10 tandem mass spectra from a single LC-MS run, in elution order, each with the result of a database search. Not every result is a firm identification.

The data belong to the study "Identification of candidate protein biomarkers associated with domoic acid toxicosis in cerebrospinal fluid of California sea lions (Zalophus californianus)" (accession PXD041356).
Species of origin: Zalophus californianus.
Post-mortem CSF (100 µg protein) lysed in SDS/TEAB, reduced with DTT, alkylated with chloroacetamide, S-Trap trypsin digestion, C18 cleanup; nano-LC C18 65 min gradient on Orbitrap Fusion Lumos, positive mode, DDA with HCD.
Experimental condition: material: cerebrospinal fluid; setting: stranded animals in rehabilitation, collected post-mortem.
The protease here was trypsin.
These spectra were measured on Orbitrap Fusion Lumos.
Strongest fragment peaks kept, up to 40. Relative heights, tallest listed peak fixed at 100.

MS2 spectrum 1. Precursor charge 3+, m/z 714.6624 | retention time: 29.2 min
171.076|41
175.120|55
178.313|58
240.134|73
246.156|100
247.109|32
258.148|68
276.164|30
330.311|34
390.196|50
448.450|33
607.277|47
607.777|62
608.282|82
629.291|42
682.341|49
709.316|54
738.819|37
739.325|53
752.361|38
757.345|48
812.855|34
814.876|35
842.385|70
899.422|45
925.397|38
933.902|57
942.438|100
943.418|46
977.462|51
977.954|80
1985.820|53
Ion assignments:
m/z 390.196: y3+ +NEK
m/z 943.418: y7+
m/z 607.777: y9++ +DR
m/z 757.345: y12++ +SPD
m/z 258.148: b2+ +KE
m/z 629.291: b5+ +QQD
m/z 739.325: b12++
m/z 812.855: b13++ +F
m/z 933.902: b15++ +QN
m/z 925.397: y7-H2O+
m/z 240.134: b2-H2O+
m/z 608.282: y9++ iso1
Top hit: KEQQDSPDDRN[Deamidated]YFQNEK
Probability correct: 0.35
Close rivals: KEQQDSPDDRNYFQNEK with an M+1 precursor (0.20); KEQQDSPDDRNYFQ[Deamidated]NEK (0.05)
The extra dalton could be deamidation or an isotope peak.

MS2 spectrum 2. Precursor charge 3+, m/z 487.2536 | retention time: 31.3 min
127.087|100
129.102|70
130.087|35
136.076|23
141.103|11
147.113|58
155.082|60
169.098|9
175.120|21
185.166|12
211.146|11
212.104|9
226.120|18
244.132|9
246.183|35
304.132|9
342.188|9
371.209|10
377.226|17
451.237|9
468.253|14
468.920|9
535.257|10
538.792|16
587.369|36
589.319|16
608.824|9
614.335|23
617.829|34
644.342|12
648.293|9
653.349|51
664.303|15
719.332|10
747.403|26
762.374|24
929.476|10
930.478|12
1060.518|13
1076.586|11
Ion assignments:
m/z 147.113: y1+ +K
m/z 246.183: y2+ +V
m/z 377.226: y3+ +M
m/z 587.369: y5+ +PL
m/z 747.403: y6+ +C[Carbamidomethyl]
m/z 1076.586: y10+
m/z 538.792: y10++
m/z 589.319: y11++ +T
m/z 617.829: y12++ +G
m/z 653.349: y13++ +A
m/z 468.253: y14+++ +P
m/z 155.082: b2+ +GP
m/z 226.120: b3+ +A
m/z 130.087: y1-NH3+
m/z 608.824: y12-H2O++
m/z 644.342: y13-H2O++
m/z 127.087: a2+
m/z 141.103: int PA-CO
m/z 169.098: int PA
m/z 211.146: int PL
m/z 342.188: int PLM
Top hit: GPAGTGGSKC[Carbamidomethyl]PLMVK
Probability correct: 0.99
Formula: C61H106N18O19S2; Monoisotopic mass: 1458.7323 Da; Error: +4.6 ppm; Backbone bonds with an ion: 10 of 14; Source protein: Transthyretin (TTR, A0A6J2BQ58); Taxon: Zalophus californianus; Termini: one end was not made by the enzyme

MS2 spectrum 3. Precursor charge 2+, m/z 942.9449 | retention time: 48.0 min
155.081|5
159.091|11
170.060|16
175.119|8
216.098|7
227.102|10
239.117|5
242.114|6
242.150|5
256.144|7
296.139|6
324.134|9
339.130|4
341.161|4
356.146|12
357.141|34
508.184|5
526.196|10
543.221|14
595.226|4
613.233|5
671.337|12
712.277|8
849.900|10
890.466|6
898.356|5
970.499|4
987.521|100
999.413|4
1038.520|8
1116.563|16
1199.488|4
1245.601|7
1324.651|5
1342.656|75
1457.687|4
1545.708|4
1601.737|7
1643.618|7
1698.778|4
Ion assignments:
m/z 175.119: y1+ +R
m/z 890.466: y9+
m/z 987.521: y10+ +P
m/z 1116.563: y11+ +E
m/z 1245.601: y12+ +E
m/z 1342.656: y13+ +P
m/z 1457.687: y14+ +D
m/z 1601.737: y16+ +GS
m/z 1698.778: y17+ +P
m/z 849.900: y17++
m/z 341.161: b3+ +WPG
m/z 543.221: b5+ +SD
m/z 898.356: b8+ +PEE
m/z 970.499: y10-NH3+
m/z 1324.651: y13-H2O+
m/z 256.144: a2+
m/z 155.081: int PG
m/z 227.102: int PE
m/z 242.114: int PGS
m/z 242.150: int QI
m/z 356.146: int PEE
m/z 357.141: int PGSD
m/z 159.091: immonium W
Top hit: WPGSDPEEPGSSTAAQIR
Probability correct: 0.99
Formula: C80H121N23O30; Monoisotopic mass: 1883.8650 Da; Error: +5.4 ppm; Backbone bonds with an ion: 10 of 17; Source protein: Superoxide dismutase [Cu-Zn] (SOD3, A0A6J2DGE9); Taxon: Zalophus californianus; Termini: one end was not made by the enzyme

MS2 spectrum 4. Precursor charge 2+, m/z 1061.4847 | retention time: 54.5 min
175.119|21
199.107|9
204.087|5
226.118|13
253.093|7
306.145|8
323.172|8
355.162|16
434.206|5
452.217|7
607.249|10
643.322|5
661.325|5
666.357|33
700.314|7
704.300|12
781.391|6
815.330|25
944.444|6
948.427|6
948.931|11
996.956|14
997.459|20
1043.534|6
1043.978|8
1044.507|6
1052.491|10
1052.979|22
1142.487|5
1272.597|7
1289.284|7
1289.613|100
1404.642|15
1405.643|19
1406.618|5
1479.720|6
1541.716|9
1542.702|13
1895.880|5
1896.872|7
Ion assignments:
m/z 175.119: y1+ +R
m/z 666.357: y5+
m/z 781.391: y6+ +D
m/z 944.444: y7+ +Y
m/z 1289.613: y10+ +PFT
m/z 1404.642: y11+ +D
m/z 1541.716: y12+ +H
m/z 1895.880: y15+ +PQE
m/z 948.427: y15++
m/z 996.956: y16++ +P
m/z 452.217: b4+
m/z 1272.597: y10-NH3+
m/z 306.145: b3-H2O+
m/z 434.206: b4-H2O+
m/z 700.314: b6-H2O+
m/z 815.330: b7-H2O+
m/z 199.107: a2+
m/z 1052.979: parent-NH3++
m/z 226.118: int PQ
m/z 253.093: int HD
m/z 323.172: int PPQ
m/z 355.162: int PQE
m/z 607.249: int PQEHD
m/z 704.300: int PPQEHD
m/z 948.931: y15++ iso1
m/z 997.459: y16++ iso1
m/z 1405.643: y11+ iso1
m/z 1896.872: y15+ iso1
Top hit: EPPQEHDPFTYDYQSLR
Probability correct: 0.99
Formula: C95H132N24O32; Monoisotopic mass: 2120.9439 Da; Error: +5.1 ppm; Backbone bonds with an ion: 10 of 16; Source protein: FXYD domain-containing ion transport regulator (FXYD1, A0A6J2F7N5); Taxon: Zalophus californianus; Termini: one end was not made by the enzyme

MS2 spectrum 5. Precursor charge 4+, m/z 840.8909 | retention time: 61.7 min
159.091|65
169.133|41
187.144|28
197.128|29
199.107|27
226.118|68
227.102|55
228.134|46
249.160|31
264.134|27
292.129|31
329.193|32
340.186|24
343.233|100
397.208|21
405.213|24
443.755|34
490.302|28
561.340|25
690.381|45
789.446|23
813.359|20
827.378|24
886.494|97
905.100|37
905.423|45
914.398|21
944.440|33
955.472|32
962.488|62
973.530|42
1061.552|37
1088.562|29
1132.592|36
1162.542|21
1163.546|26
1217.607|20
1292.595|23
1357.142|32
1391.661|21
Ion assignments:
m/z 329.193: y3+ +PGR
m/z 1162.542: y10+
m/z 197.128: b2-H2O+
m/z 1163.546: b20-H2O++
m/z 187.144: a2+
m/z 159.091: immonium W
Top hit: LTWEAGDDHNSHISEYIVEFEGNKEEPGR with an M+2 precursor
Probability correct: 0.35
Close rivals: LTWEAGDDHNSHISEYIVEFEGN[Deamidated]KEEPGR with an M+1 precursor (0.05)
The extra dalton could be deamidation or an isotope peak.

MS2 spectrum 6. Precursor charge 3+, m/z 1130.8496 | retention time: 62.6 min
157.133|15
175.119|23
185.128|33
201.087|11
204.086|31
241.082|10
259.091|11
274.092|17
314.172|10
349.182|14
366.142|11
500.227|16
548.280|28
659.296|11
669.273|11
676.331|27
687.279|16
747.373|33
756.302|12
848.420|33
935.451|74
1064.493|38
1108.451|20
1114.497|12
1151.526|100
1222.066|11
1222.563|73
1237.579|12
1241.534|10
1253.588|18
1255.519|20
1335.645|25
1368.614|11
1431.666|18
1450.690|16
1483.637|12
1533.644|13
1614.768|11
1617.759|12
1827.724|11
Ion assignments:
m/z 175.119: y1+ +R
m/z 349.182: y3+ +SS
m/z 548.280: y5+ +AQ
m/z 676.331: y6+ +Q
m/z 747.373: y7+ +A
m/z 848.420: y8+ +T
m/z 935.451: y9+ +S
m/z 1064.493: y10+ +E
m/z 1151.526: y11+ +S
m/z 1222.563: y12+ +A
m/z 1335.645: y13+ +L
m/z 1114.497: y21++
m/z 185.128: b2+ +LA
m/z 314.172: b3+ +E
m/z 687.279: b6+ +EED
m/z 669.273: b6-H2O+
m/z 157.133: a2+
m/z 201.087: int AE
m/z 241.082: int EE-H2O
m/z 259.091: int EE
Top hit: LAEEEDLFGSAHPEEGDLDLASESTAQAQSSR with an M+1 precursor
Probability correct: 0.99
Formula: C140H217N39O59; Monoisotopic mass: 3388.5179 Da; Backbone bonds with an ion: 15 of 31

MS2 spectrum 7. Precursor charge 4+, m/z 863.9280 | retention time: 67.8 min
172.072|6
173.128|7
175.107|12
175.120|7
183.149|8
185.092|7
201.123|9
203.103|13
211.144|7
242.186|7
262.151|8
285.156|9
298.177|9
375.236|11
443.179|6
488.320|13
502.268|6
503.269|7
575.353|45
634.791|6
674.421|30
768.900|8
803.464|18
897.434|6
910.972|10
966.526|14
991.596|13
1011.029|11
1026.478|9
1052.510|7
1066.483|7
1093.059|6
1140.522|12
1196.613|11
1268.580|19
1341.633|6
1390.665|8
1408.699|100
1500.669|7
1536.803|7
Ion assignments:
m/z 175.120: y1+ +R
m/z 262.151: y2+ +S
m/z 375.236: y3+ +I
m/z 488.320: y4+ +L
m/z 575.353: y5+ +S
m/z 674.421: y6+ +V
m/z 803.464: y7+ +E
m/z 966.526: y8+ +Y
m/z 1196.613: y10+ +TE
m/z 1408.699: y12+ +PD
m/z 1536.803: y13+ +K
m/z 768.900: y13++
m/z 910.972: y16++ +GNL
m/z 1011.029: y18++ +SI
m/z 203.103: b2+ +TT
m/z 897.434: b8+
m/z 1026.478: b9+ +E
m/z 1140.522: b10+ +N
m/z 1268.580: b11+ +Q
m/z 634.791: b11++
m/z 185.092: b2-H2O+
m/z 298.177: b3-H2O+
m/z 1500.669: b13-H2O+
m/z 175.107: a2+
m/z 172.072: int GN
m/z 173.128: int SI-CO
m/z 201.123: int SI
m/z 242.186: int LK
m/z 285.156: int IGN
m/z 443.179: int PDTE
Top hit: TTIDLTHDENQYSIGNLKPDTEYEVSLISR with an M+1 precursor
Probability correct: 0.80

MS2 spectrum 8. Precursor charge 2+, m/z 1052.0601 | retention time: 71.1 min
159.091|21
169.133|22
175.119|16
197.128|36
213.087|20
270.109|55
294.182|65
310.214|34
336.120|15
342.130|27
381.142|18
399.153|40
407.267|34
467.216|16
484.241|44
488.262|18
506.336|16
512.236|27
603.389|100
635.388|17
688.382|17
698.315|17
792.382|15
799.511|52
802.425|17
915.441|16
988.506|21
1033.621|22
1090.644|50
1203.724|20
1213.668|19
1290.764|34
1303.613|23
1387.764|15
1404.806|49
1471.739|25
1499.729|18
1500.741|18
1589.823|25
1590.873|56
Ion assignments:
m/z 294.182: y2+ +FK
m/z 407.267: y3+ +I
m/z 506.336: y4+ +V
m/z 603.389: y5+ +P
m/z 799.511: y7+ +PV
m/z 1033.621: y9+ +PH
m/z 1090.644: y10+ +G
m/z 1203.724: y11+ +L
m/z 1290.764: y12+ +S
m/z 1404.806: y13+ +N
m/z 1590.873: y14+ +W
m/z 270.109: b3+ +GPD
m/z 399.153: b4+ +E
m/z 512.236: b5+ +L
m/z 698.315: b6+ +W
m/z 1303.613: b12+
m/z 1499.729: b14+ +PV
m/z 1387.764: y13-NH3+
m/z 381.142: b4-H2O+
m/z 484.241: a5+
m/z 1471.739: a14+
m/z 169.133: int PV-CO
m/z 197.128: int PV
m/z 213.087: int PD
m/z 310.214: int PVI
m/z 342.130: int PDE
m/z 159.091: immonium W
m/z 1500.741: b14+ iso1
Top hit: GPDELWNSLGPHPVPVIFK with an M+1 precursor
Probability correct: 0.99
Formula: C100H148N24O26; Monoisotopic mass: 2101.0997 Da; Backbone bonds with an ion: 13 of 18; Source protein: Exostosin-like 2 (EXTL2, A0A6J2CHI7); Taxon: Zalophus californianus

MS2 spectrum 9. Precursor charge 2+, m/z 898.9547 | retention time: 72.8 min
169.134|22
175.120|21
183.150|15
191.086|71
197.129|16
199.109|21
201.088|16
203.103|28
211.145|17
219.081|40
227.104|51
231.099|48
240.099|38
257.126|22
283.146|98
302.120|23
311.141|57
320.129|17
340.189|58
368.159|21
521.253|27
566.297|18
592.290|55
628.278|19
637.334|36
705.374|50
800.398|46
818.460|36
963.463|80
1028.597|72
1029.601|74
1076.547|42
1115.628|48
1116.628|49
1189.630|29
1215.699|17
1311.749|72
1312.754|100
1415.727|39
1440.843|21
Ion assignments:
m/z 566.297: y4+
m/z 637.334: y5+ +A
m/z 800.398: y6+ +Y
m/z 963.463: y7+ +Y
m/z 1076.547: y8+ +L
m/z 1189.630: y9+ +L
m/z 1415.727: y11+ +PE
m/z 311.141: b2+ +FY
m/z 283.146: a2+
m/z 340.189: int PEL
Top hit: FYAPELLYYAQQYK
Probability correct: 0.99
Formula: C89H121N17O23; Monoisotopic mass: 1795.8821 Da; Error: +7.1 ppm; Backbone bonds with an ion: 8 of 13; Source protein: Albumin (ALB, A0A6J2DJK1); Taxon: Zalophus californianus; Termini: one end was not made by the enzyme

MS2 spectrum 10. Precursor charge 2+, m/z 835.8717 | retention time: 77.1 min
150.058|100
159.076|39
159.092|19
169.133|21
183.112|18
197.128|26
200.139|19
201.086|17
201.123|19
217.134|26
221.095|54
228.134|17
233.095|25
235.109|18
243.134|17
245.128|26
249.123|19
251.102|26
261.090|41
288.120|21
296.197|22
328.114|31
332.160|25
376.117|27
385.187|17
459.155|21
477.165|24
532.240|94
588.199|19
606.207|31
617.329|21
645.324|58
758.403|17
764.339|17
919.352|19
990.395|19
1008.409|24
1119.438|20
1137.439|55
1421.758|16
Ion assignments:
m/z 150.058: y1+ +M
m/z 221.095: y2+ +A
m/z 261.090: b2+ +ME
m/z 376.117: b3+ +D
m/z 477.165: b4+ +T
m/z 606.207: b5+ +E
m/z 1137.439: b10+
m/z 645.324: y6-H2O+
m/z 459.155: b4-H2O+
m/z 588.199: b5-H2O+
m/z 919.352: b8-H2O+
m/z 990.395: b9-H2O+
m/z 1119.438: b10-H2O+
m/z 233.095: a2+
m/z 159.076: int SA
m/z 183.112: int LS-H2O
m/z 201.086: int AE
m/z 201.123: int LS
m/z 217.134: int PF-CO
m/z 235.109: int FS
m/z 243.134: int EL
m/z 245.128: int PF
m/z 288.120: int SAE
m/z 332.160: int PFS
m/z 532.240: int PFSAE
Top hit: MEDTEPFSAELLSAM
Probability correct: 0.99
Formula: C71H111N15O27S2; Monoisotopic mass: 1669.7215 Da; Error: +4.4 ppm; Backbone bonds with an ion: 7 of 14; Source protein: Guanine nucleotide-binding protein G(o) subunit alpha (GNAO1, A0A6J2F968); Taxon: Zalophus californianus; Termini: one end was not made by the enzyme